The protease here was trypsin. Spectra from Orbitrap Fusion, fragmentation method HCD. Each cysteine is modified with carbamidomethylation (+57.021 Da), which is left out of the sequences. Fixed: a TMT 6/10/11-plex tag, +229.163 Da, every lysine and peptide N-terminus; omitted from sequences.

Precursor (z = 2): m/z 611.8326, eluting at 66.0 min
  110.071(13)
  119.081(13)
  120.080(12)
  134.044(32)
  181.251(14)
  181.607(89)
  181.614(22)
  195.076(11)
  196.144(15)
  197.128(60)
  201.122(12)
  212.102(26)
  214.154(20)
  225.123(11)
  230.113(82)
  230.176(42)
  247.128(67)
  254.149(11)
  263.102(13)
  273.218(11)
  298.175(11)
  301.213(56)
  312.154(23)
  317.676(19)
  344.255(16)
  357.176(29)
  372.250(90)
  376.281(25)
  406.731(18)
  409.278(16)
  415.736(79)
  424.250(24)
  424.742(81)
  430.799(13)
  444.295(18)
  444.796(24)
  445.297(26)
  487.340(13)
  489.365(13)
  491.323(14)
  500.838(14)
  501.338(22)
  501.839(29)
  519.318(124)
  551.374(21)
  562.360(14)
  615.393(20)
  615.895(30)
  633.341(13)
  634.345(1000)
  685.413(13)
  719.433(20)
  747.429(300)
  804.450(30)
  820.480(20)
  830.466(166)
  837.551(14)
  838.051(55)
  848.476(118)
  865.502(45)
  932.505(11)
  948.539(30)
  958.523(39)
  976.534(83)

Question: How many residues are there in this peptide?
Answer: It contains 9 residues.

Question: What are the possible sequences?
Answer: {"AAFDITQLD": "almost certain, 99%"}

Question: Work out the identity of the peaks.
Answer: 120.080 imm. F; 134.044 y1; 212.102 TQ-18 internal; 230.113 TQ internal; 247.128 y2; 263.102 FD internal; 273.218 a1; 301.213 b1; 344.255 a2; 357.176 y3-18; 372.250 b2; 491.323 a3; 519.318 b3; 634.345 b4; 719.433 a5; 747.429 b5; 820.480 a6; 830.466 b6-18; 848.476 b6; 948.539 a7; 958.523 b7-18; 976.534 b7